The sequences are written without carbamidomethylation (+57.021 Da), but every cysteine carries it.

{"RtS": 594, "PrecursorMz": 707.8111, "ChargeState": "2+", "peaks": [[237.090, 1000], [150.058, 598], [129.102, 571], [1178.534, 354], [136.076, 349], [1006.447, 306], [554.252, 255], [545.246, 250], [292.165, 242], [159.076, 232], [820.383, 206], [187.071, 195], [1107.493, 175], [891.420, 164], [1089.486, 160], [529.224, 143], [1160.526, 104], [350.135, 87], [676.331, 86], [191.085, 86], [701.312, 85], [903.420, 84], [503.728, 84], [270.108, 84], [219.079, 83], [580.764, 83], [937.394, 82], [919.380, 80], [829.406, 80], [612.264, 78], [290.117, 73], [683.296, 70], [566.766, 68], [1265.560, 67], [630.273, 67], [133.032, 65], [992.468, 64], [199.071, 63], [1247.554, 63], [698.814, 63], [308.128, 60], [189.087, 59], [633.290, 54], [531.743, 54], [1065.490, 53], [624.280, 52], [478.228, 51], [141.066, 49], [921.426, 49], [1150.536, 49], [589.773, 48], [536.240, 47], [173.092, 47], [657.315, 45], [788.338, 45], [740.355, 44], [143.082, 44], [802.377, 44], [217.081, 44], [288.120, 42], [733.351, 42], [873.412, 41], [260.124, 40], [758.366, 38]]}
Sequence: GEYKPTGSADTASM
P(correct): 99%
Molecular formula: C58H91N15O24S
Monoisotopic mass: 1413.6082 Da
Matched intensity: 78%
Cleavages seen: 11 of 13
Neutral mass: 1413.608 Da
Cleavage: one end was not made by the enzyme
Identified fragments:
237.090: y2
150.058: y1
1178.534: b12
136.076: Imm-Y
1006.447: b10
554.252: b11²⁺
545.246: b11-H2O²⁺
292.165: internal YK
159.076: a2
820.383: b8
187.071: b2
1107.493: b11
891.420: b9
1089.486: b11-H2O
529.224: internal PTGSAD
1160.526: b12-H2O
350.135: b3
676.331: b6
503.728: b10²⁺
270.108: internal ADT-H2O
219.079: y2-H2O
580.764: b12-H2O²⁺
937.394: y10
919.380: y10-H2O
290.117: y3-H2O
1265.560: b13
199.071: internal DT-H2O
1247.554: b13-H2O
308.128: y3
189.087: internal DT-CO
633.290: b13²⁺
1065.490: y11
624.280: b13-H2O²⁺
478.228: b4
1150.536: a12
589.773: b12²⁺
173.092: internal TA
802.377: b8-H2O
217.081: internal DT
288.120: internal ADT
733.351: b7
873.412: b9-H2O
260.124: internal TAS

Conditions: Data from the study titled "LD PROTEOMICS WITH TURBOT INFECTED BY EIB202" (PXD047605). Sample from Scophthalmus maximus. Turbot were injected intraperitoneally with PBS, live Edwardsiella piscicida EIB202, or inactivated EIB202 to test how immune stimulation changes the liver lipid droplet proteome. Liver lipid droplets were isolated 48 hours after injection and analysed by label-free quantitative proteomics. Recorded for this sample: material: liver lipid droplets; time: 48 hours post-injection; treatment: PBS injection (control). Cleaved with trypsin. Instrument: Q Exactive HF, HCD.